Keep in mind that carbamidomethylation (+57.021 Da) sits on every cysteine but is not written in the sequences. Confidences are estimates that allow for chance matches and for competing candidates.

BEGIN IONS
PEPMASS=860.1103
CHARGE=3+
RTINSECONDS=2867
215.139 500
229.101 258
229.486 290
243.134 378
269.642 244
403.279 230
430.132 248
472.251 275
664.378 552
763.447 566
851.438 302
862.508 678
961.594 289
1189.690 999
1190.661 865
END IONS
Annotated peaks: [(215.139, "a2"), (229.101, "internal-PM"), (243.134, "b2"), (664.378, "y6"), (763.447, "y7"), (862.508, "y8"), (961.594, "y9"), (1189.690, "y11")]
Interpretation: EIVEACTIIECAPMVVVGIVGYR
Est. probability: 90%
Modified residues: only the fixed ones
Error: +3.3 ppm
Explained intensity: 63%
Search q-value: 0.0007
Precursor neutral mass: 2577.309 Da
Order taken from the database: E1-I2, V3-A12, P13-M14, G18-R23

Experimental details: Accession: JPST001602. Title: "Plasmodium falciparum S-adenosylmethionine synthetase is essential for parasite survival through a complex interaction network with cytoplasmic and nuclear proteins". Sample conditions: organism: Plasmodium falciparum; strain: NF54; extract: streptavidin pull-down of biotinylated proteins; method: nanoLC-MS/MS Orbitrap Exploris 480 DDA positive mode. Digestion enzyme: trypsin. Note that fragmentation was by HCD.